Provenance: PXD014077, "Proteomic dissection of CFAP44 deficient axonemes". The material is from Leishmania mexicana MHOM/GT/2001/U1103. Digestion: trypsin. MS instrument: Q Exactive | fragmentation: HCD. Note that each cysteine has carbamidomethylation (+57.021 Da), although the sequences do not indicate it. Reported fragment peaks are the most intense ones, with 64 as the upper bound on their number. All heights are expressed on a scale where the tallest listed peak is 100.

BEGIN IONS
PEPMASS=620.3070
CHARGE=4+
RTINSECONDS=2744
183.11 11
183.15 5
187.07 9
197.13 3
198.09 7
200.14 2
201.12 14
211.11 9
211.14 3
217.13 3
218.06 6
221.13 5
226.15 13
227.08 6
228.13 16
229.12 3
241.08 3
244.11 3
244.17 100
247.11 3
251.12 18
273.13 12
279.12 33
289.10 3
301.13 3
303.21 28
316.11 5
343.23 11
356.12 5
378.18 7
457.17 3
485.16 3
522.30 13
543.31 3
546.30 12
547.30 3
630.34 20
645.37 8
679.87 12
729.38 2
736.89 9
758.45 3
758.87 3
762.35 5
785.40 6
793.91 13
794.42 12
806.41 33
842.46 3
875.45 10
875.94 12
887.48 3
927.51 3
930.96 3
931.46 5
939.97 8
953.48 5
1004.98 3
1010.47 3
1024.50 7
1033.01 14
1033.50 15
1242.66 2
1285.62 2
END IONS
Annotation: 303.21 y2 +KR; 546.30 y4 +NE; 645.37 y5 +V; 758.45 y6 +L; 887.48 y7 +E; 522.30 y8++ +R; 630.34 y10++ +TD; 679.87 y11++ +V; 736.89 y12++ +N; 793.91 y13++ +N; 875.45 y14++ +Y; 939.97 y15++ +E; 1033.01 y17++ +GE; 228.13 b2 +IN; 1242.66 y10-NH3; 785.40 y13-NH3++; 930.96 y15-H2O++; 931.46 y15-NH3++; 1024.50 y17-NH3++; 211.11 b2-NH3; 200.14 a2; 316.11 int GEE; 875.94 y14++ M+1
Shortlist:
* INWGEEYNNVTDRELVNEKR [99%]
PTMs: none | Monoisotopic mass: 2477.1935 Da | Share of listed intensity explained: 36% | Backbone bonds with an ion: 14 of 19 | From protein: Uncharacterized protein (LMXM_08_1100, E9AMI0) | Location: 173-192 | Precursor neutral mass: 2477.199 Da